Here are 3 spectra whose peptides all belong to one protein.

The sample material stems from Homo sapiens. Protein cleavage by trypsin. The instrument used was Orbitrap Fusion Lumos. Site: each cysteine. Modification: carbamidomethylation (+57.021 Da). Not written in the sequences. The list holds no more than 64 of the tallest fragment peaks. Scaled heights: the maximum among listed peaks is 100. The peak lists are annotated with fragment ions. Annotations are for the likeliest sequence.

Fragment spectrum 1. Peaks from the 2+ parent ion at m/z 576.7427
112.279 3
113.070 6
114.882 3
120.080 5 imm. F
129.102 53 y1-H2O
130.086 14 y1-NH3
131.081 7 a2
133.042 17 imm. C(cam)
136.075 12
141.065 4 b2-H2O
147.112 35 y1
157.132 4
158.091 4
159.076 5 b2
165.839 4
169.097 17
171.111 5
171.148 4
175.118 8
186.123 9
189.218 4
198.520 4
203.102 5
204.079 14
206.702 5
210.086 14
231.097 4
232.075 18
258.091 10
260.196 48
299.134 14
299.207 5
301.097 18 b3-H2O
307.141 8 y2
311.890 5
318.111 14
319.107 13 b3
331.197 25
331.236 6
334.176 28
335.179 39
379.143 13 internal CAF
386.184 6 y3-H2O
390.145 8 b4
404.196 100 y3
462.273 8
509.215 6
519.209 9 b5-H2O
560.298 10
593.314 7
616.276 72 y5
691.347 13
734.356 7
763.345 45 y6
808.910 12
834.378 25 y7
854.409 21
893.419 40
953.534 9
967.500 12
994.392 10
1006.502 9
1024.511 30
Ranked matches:
#1 GTCAFPDPCK, probability 0.99

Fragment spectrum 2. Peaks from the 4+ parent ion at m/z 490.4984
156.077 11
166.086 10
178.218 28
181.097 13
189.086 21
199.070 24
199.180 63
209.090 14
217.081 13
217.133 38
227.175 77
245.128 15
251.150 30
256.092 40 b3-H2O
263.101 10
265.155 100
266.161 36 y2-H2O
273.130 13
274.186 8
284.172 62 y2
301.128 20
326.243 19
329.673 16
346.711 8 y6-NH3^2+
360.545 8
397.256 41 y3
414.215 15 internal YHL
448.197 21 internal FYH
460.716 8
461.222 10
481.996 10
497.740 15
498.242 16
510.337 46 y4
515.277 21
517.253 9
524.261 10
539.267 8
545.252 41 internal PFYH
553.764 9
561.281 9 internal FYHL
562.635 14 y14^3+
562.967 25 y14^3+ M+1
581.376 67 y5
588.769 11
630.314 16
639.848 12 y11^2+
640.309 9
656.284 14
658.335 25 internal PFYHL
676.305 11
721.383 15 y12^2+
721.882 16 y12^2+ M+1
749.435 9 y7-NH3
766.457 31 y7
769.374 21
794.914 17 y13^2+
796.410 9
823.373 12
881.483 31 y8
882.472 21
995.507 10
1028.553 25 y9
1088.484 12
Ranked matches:
#1 GSEPFYHLFDGQALLHK, probability 0.99

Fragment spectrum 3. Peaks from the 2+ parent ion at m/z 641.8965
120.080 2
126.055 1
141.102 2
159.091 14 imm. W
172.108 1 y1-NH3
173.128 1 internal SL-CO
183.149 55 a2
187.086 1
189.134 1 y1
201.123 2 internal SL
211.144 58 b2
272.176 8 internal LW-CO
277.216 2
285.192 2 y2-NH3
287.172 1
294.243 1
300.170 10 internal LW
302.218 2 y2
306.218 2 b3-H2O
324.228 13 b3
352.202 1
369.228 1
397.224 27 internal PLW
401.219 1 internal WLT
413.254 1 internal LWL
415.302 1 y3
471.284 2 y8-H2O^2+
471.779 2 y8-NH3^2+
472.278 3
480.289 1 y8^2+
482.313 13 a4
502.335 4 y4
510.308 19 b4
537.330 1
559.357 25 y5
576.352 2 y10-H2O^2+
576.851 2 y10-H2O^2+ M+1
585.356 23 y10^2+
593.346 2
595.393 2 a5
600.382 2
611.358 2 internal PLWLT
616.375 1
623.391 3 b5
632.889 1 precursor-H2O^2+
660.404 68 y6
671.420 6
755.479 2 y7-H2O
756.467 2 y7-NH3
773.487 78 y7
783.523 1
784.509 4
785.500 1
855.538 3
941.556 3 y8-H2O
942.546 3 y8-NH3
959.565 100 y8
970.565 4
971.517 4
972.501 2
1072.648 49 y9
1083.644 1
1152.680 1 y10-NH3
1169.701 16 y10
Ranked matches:
#1 IPLWLTGSLLR[+14.0157], probability 0.90

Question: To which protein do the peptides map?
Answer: Retinoid isomerohydrolase (RPE65, Q16518).

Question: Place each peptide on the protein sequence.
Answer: IPLWLTGSLLR (34-44), GSEPFYHLFDGQALLHK (53-69), GTCAFPDPCK (104-113).

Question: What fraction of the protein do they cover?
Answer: Covered residues: 38/533 (7%).